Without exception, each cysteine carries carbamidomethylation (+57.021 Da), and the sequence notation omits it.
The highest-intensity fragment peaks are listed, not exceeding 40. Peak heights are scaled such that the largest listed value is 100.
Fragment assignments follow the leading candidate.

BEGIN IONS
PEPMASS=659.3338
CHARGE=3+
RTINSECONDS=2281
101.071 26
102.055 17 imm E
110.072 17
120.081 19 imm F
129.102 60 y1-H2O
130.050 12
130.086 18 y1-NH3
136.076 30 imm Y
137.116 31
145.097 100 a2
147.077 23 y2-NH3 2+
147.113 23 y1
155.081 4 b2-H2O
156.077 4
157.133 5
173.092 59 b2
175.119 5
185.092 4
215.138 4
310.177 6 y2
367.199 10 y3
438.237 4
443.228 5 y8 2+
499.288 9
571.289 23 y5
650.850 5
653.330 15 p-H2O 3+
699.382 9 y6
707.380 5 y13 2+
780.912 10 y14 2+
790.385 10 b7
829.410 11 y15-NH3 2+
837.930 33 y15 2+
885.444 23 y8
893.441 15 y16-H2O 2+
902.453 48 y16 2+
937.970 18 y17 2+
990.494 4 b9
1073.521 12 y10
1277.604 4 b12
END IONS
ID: TAENFRALSTGEKGFGYK
How sure: firm
Runners-up: none
Modified residues: none | Chemical formula: C88H134N24O28 | Explained intensity: 83% | Order not fixed by the main ion series: R6-A7, G11-E12, G14-F15

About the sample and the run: Organism(s): Homo sapiens. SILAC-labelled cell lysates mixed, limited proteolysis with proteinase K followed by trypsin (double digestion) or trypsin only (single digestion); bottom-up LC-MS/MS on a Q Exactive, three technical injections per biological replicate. Sample details: strain: MCF-7; material: cell lysate; method: SILAC, Q Exactive; silac pair: MCF-7 vs MCF-7 control. The digesting enzyme was trypsin. Note that fragmentation was by HCD.